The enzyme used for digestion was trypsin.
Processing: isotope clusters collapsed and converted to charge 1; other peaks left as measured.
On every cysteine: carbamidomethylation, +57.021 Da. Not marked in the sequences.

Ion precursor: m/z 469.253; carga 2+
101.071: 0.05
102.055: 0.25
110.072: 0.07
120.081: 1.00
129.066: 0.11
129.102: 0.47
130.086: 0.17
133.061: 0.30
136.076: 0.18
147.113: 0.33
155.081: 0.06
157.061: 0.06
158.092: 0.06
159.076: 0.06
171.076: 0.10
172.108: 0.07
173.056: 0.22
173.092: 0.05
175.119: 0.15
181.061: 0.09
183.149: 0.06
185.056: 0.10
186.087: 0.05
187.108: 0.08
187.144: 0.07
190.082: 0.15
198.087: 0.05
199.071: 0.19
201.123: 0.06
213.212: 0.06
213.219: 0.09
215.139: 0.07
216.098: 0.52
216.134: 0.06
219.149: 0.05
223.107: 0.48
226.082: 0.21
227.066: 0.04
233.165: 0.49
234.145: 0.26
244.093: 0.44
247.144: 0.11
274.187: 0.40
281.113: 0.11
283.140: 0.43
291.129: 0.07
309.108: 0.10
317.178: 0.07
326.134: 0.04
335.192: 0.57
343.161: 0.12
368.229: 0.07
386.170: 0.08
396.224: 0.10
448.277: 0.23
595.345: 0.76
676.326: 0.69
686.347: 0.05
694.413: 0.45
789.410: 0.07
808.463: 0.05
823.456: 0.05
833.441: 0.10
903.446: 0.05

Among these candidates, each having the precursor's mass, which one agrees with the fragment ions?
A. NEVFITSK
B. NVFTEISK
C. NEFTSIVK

Candidate A: NEVFITSK. The number of matched b and y ions is 9 for A, 3 for B and 4 for C.

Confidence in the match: very strong
Ions assigned:
immonium E: 102.06
immonium F: 120.08
y1-H2O: 129.10
y1-NH3: 130.09
y1: 147.11
IT-CO internal: 187.14
IT internal: 215.14
a2: 216.10
y2-H2O: 216.13
VF-CO internal: 219.15
b2-H2O: 226.08
b2-NH3: 227.07
y2: 234.15
b2: 244.09
VF internal: 247.14
b3-NH3: 326.13
y3: 335.19
b3: 343.16
y4: 448.28
y5: 595.35
b6-H2O: 686.35
y6: 694.41
y7: 823.46